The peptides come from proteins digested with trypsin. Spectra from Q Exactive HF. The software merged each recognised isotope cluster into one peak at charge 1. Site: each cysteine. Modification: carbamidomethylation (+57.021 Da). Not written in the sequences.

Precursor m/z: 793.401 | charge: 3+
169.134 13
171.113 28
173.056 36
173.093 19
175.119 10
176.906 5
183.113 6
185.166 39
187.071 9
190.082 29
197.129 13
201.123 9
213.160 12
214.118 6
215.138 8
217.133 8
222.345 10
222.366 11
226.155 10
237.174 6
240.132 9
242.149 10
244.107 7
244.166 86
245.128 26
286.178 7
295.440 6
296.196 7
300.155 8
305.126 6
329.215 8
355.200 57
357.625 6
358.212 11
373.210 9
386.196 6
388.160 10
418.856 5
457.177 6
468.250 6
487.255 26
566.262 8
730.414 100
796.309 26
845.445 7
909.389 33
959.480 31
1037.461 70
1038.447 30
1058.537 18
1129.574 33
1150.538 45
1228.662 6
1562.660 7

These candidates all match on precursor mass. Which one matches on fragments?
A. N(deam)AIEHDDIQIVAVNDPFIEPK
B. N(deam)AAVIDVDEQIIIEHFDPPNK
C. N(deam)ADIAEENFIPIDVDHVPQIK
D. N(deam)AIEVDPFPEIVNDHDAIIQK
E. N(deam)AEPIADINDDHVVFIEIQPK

A, namely N(deam)AIEHDDIQIVAVNDPFIEPK. b and y ions matched in the spectrum: 15 for A, 2 for B, 1 for C, 2 for D and 2 for E.

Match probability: 98%
Peak identities: 171.113 -> int. VA, 185.166 -> int. IV-CO, 187.071 -> b2, 213.160 -> int. IV, 214.118 -> int. VN, 217.133 -> int. PF-CO, 226.155 -> y2-H2O, 242.149 -> int. IQ, 244.166 -> y2, 245.128 -> int. PF, 300.155 -> b3, 355.200 -> y3-H2O, 358.212 -> int. PFI, 373.210 -> y3, 487.255 -> int. PFIE, 566.262 -> b5, 730.414 -> y6, 796.309 -> b7, 845.445 -> y7, 909.389 -> b8, 959.480 -> y8, 1037.461 -> b9, 1058.537 -> y9, 1129.574 -> y10, 1150.538 -> b10, 1228.662 -> y11